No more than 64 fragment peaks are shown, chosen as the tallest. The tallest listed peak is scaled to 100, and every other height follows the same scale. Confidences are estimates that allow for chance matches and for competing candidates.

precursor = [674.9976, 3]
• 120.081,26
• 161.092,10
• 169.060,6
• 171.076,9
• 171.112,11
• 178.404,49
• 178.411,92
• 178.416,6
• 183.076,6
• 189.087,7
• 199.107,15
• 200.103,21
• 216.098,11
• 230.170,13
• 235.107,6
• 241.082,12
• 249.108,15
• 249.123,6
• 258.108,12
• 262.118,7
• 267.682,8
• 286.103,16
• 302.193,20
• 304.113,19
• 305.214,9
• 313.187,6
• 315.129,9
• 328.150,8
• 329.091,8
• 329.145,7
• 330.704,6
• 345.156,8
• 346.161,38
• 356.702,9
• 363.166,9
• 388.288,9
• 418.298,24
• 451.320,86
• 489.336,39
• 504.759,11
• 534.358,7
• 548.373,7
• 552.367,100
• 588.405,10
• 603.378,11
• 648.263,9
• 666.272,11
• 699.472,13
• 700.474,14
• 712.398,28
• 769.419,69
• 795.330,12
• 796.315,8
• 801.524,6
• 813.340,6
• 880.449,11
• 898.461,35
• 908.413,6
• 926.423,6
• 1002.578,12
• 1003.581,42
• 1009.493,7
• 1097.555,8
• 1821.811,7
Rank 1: TSDFNTFLAQEGC(+57.02)TK(+304.21) (0.99)
Monoisotopic mass: 2021.9689 Da
Mass error: +1.0 ppm
Protein match: Cysteine and histidine-rich domain-containing protein 1 (CHORDC1, Q9UHD1)
Position in protein: 199-213
Taxon: Homo sapiens
Neutral mass: 2021.971 Da
Ion assignments:
• 120.081,26 "immonium F"
• 161.092,10 "a2"
• 169.060,6 "n/a"
• 171.076,9 "b2-H2O"
• 171.112,11 "n/a"
• 178.404,49 "n/a"
• 178.411,92 "n/a"
• 178.416,6 "n/a"
• 183.076,6 "n/a"
• 189.087,7 "b2"
• 199.107,15 "n/a"
• 200.103,21 "int. AQ"
• 216.098,11 "int. NT"
• 230.170,13 "n/a"
• 235.107,6 "n/a"
• 241.082,12 "n/a"
• 249.108,15 "n/a"
• 249.123,6 "int. TF"
• 258.108,12 "int. QE"
• 262.118,7 "int. FN"
• 267.682,8 "y2-H2O++"
• 286.103,16 "b3-H2O"
• 302.193,20 "n/a"
• 304.113,19 "b3"
• 305.214,9 "tag ion"
• 313.187,6 "int. LAQ"
• 315.129,9 "int. QEG"
• 328.150,8 "n/a"
• 329.091,8 "n/a"
• 329.145,7 "int. AQE"
• 330.704,6 "n/a"
• 345.156,8 "int. FNT-H2O"
• 346.161,38 "n/a"
• 356.702,9 "y3++"
• 363.166,9 "int. FNT"
• 388.288,9 "n/a"
• 418.298,24 "n/a"
• 451.320,86 "y1"
• 489.336,39 "n/a"
• 504.759,11 "y6-H2O++"
• 534.358,7 "y2-H2O"
• 548.373,7 "n/a"
• 552.367,100 "y2"
• 588.405,10 "n/a"
• 603.378,11 "n/a"
• 648.263,9 "b6-H2O"
• 666.272,11 "b6"
• 699.472,13 "n/a"
• 700.474,14 "n/a"
• 712.398,28 "y3"
• 769.419,69 "y4"
• 795.330,12 "b7-H2O"
• 796.315,8 "b7-NH3"
• 801.524,6 "n/a"
• 813.340,6 "b7"
• 880.449,11 "y5-H2O"
• 898.461,35 "y5"
• 908.413,6 "b8-H2O"
• 926.423,6 "b8"
• 1002.578,12 "n/a"
• 1003.581,42 "n/a"
• 1009.493,7 "y6-NH3"
• 1097.555,8 "y7"
• 1821.811,7 "n/a"

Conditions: The sample under study is from Homo sapiens. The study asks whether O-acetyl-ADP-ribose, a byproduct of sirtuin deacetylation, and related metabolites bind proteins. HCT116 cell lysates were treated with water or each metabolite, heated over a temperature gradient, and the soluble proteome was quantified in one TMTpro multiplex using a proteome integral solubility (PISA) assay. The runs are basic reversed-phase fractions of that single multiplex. Conditions of this sample: strain: HCT116; material: cell lysate; extract: soluble fraction after 48-58 °C heat gradient; multiplexed treatments: water control, O-acetyl-ADP-ribose, ADP-ribose, nicotinamide, NAD, AMP (1 mM each). Peptides were generated by digestion with trypsin. Precursors were fragmented using HCD; instrument: Orbitrap Fusion Lumos.